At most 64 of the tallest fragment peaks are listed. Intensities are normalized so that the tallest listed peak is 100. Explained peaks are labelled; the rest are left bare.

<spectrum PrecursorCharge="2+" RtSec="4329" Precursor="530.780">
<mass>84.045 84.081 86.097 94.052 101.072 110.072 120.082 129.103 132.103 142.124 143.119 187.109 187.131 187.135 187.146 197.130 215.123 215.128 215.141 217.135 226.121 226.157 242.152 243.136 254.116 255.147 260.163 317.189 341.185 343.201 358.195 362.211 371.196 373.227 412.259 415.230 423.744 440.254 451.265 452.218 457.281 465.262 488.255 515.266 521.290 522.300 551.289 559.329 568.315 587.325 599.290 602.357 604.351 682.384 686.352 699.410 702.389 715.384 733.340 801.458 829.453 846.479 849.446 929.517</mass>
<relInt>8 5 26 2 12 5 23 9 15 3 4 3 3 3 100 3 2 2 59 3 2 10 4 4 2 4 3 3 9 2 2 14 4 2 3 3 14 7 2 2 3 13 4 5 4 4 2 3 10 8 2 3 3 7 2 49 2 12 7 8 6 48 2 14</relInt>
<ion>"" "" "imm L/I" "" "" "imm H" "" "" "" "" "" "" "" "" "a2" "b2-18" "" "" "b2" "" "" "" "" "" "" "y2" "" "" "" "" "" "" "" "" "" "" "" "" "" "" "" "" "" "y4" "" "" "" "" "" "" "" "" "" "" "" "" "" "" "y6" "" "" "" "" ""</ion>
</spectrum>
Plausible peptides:
  TLISMPYHV | tentative

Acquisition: Biological source: Homo sapiens. Experimental condition: run type: fraction series; strain: SK-N-MC expressing HLA-A*02:01; material: cells; health: Ewing sarcoma; treatment: interferon gamma; dose: 100 IU/mL; time: 24 h; extract: HLA class I peptides (bb7.2 immunoprecipitation); fraction: 4. Take into account that no protease digestion was applied to these peptides. Precursors were fragmented using HCD; instrument: Orbitrap Fusion.